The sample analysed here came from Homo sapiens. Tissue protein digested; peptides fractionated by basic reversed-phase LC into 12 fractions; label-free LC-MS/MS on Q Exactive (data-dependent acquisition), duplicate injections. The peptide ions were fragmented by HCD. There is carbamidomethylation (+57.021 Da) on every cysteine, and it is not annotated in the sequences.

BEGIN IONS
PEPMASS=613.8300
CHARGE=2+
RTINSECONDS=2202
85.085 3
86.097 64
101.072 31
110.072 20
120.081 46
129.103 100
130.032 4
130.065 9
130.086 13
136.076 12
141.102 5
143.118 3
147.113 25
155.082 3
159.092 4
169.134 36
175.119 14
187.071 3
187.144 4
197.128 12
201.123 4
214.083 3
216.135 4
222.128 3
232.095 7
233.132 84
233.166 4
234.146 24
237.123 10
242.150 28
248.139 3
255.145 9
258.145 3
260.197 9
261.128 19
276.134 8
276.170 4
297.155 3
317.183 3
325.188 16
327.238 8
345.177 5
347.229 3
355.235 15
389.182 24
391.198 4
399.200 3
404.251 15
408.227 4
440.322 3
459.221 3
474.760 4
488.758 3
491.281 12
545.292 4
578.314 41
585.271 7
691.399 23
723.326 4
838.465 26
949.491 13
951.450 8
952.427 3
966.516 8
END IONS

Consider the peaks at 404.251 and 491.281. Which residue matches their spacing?
The separation is 87.030, consistent with serine (S) at residue mass 87.032.

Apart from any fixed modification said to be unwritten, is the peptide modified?
Yes. Modification entry: oxidation on M1.

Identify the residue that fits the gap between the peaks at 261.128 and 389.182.
The gap equals 128.054 and corresponds to glutamine (Q), which has a residue mass of 128.059.

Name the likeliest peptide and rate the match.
{"M[+15.9949]LQFISSGLSK": "90%"}

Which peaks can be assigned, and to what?
147.113,y(1)
234.146,y(2)
347.229,y(3)
404.251,y(4)
491.281,y(5)
578.314,y(6)
691.399,y(7)
838.465,y(8)
966.516,y(9)
261.128,b(2)
389.182,b(3)
129.103,y(1)-H2O
130.086,y(1)-NH3
216.135,y(2)-H2O
949.491,y(9)-NH3
474.760,y(9)-H2O^2+
197.128,b(2)-CH4SO
325.188,b(3)-CH4SO
233.132,a(2)
201.123,internal IS
214.083,internal SSG-H2O
232.095,internal SSG
242.150,internal LQ
248.139,internal QF-CO
258.145,internal SGL
276.134,internal QF
345.177,internal ISSG
86.097,immonium L/I
101.072,immonium Q
120.081,immonium F